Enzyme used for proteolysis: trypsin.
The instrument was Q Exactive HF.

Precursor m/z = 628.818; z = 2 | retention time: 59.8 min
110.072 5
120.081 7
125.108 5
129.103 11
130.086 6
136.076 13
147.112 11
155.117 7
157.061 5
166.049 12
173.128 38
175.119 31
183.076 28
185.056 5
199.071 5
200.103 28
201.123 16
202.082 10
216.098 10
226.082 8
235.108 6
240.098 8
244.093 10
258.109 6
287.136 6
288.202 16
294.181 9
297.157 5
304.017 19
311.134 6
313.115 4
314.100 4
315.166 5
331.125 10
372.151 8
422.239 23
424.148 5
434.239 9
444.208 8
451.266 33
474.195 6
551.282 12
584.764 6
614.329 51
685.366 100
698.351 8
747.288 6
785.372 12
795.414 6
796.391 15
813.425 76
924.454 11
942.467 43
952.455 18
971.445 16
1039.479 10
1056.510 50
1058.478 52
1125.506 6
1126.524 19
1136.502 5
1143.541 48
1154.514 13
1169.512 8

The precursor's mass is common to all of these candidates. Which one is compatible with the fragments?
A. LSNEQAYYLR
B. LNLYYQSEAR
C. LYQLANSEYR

Choice A, LSNEQAYYLR. Matched b and y ions stand at 12 for A, 3 for B and 2 for C.

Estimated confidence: near certain, 99%
Assigned peaks: y5 = 685.366, y6 = 813.425, y4 = 614.329, y8 = 1056.510, y9 = 1143.541, y7 = 942.467, a2 = 173.128, y3 = 451.266, y1 = 175.119, int. QA = 200.103, y9-17 = 1126.524, b2 = 201.123, y2 = 288.202, y6-17 = 796.391, immonium Y = 136.076, y7-18 = 924.454, int. NE-28 = 216.098, int. SN = 202.082, y8-17 = 1039.479, int. NE = 244.093, int. SNE = 331.125, y3-17 = 434.239, int. EQ-18 = 240.098, int. NEQ = 372.151, int. NE-18 = 226.082, b4 = 444.208, int. AY = 235.108, int. EQ = 258.109, b3 = 315.166, b3-18 = 297.157, int. SNE-18 = 313.115